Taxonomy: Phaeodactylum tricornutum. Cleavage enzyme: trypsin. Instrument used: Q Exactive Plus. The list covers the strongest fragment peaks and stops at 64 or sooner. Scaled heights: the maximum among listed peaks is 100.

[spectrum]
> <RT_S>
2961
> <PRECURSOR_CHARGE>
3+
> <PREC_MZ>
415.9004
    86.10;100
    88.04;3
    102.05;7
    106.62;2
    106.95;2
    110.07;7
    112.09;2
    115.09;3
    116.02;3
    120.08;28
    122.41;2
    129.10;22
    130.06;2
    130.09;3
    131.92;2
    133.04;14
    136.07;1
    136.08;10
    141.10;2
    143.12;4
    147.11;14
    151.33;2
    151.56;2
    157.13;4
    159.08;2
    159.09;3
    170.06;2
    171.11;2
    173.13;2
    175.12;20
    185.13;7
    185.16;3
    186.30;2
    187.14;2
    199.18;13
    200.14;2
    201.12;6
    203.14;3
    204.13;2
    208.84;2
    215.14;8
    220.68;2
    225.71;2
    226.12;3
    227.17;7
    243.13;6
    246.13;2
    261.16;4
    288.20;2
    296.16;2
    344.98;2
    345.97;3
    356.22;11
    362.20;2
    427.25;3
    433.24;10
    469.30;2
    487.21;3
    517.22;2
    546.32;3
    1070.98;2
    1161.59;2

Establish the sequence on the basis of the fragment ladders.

Precursor at m/z 415.9004 and 3+, hence neutral mass 1244.679 Da.

y ladder as read from the C-terminus, with water plus a proton (19.018) as the base:
y1 147.11: +128.09 = K
y2 261.16: +114.05 = N
y3 362.20: +101.04 = T
y4 433.24: +71.04 = A
y5 546.32: +113.08 = L/I
End of the y ladder to MH+: 699.37 = an open gap

b series, read from the N-terminus, beginning at a proton (1.007):
b2 227.17: +226.16 = maybe L/I + L/I
b3 356.22: +129.05 = E
b4 469.30: +113.08 = L/I

b 469.30 plus y 546.32 differs from the neutral mass plus two protons by 231.07 = a gap consistent with A + C(+57.02)

Putting the steps together: <226.16>EL<231.07>LATNK. This is not a full sequence. Read L as L or I.

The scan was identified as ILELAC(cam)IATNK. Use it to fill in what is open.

226.16 = IL (calculated 226.168)
231.07 = AC(cam) (calculated 231.068)
Peptide mass: 1244.680 Da (calculated).

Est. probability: 99%
Peak assignments: 147.11 y1; 261.16 y2; 362.20 y3; 433.24 y4; 546.32 y5; 227.17 b2; 356.22 b3; 469.30 b4; 129.10 y1-H2O; 130.09 y1-NH3; 199.18 a2; 157.13 int(LA-CO); 185.13 int(LA); 215.14 int(LE-CO); 243.13 int(LE); 427.25 int(LELA); 86.10 immonium L/I; 102.05 immonium E; 133.04 immonium C(cam)